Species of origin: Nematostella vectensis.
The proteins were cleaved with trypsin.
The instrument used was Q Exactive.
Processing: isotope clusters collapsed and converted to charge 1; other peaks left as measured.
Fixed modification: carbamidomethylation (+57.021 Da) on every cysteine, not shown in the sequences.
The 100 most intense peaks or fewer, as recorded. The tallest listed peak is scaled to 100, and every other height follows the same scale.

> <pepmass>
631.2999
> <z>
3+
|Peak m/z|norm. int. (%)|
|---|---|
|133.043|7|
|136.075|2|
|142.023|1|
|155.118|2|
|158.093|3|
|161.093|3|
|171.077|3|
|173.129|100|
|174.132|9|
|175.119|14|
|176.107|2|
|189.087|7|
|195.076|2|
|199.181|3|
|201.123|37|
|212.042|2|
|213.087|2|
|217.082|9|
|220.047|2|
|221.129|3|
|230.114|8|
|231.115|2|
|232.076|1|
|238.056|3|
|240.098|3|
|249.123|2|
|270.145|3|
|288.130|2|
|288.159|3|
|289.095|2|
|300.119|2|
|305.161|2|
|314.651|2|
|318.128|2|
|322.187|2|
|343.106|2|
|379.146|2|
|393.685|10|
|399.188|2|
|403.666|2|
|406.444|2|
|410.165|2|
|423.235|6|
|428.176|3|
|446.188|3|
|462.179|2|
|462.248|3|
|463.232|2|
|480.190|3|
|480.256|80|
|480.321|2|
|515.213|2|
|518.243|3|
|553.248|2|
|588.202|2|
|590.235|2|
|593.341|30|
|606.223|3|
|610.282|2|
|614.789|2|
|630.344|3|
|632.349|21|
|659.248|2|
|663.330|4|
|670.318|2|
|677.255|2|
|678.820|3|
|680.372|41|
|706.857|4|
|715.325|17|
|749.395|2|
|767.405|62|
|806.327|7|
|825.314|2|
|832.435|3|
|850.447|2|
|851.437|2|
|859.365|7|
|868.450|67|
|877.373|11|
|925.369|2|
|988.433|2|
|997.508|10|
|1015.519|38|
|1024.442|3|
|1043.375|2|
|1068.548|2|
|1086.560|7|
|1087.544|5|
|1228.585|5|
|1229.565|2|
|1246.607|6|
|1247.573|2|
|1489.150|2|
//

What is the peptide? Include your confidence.
TVSETQCAFTSSLGTFR (very high)

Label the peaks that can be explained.
175.119 = y1 +R, 322.187 = y2 +F, 423.235 = y3 +T, 480.256 = y4 +G, 593.341 = y5 +L, 680.372 = y6 +S, 767.405 = y7 +S, 868.450 = y8 +T, 1015.519 = y9 +F, 1086.560 = y10 +A, 201.123 = b2 +TV, 288.159 = b3 +S, 518.243 = b5 +ET, 806.327 = b7 +QC, 877.373 = b8 +A, 1024.442 = b9 +F, 158.093 = y1-NH3, 305.161 = y2-NH3, 462.248 = y4-H2O, 463.232 = y4-NH3, 749.395 = y7-H2O, 850.447 = y8-H2O, 997.508 = y9-H2O, 1068.548 = y10-H2O, 1228.585 = y11-H2O, 1229.565 = y11-NH3, 614.789 = y11-H2O++, 678.820 = y12-H2O++, 270.145 = b3-H2O, 399.188 = b4-H2O, 859.365 = b8-H2O, 173.129 = a2, 161.093 = int(TS-CO), 171.077 = int(TS-H2O), 189.087 = int(TS), 217.082 = int(SE), 221.129 = int(FT-CO), 230.114 = int(TQ), 231.115 = int(FT-H2O), 232.076 = int(CA), 249.123 = int(FT), 289.095 = int(QC), 300.119 = int(SET-H2O), 318.128 = int(SET), 379.146 = int(CAF), 446.188 = int(SETQ), 480.190 = int(CAFT), 133.043 = imm C(cam), 174.132 = a2 iso1

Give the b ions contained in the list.
b2, b3, b5, b7, b8 and b9.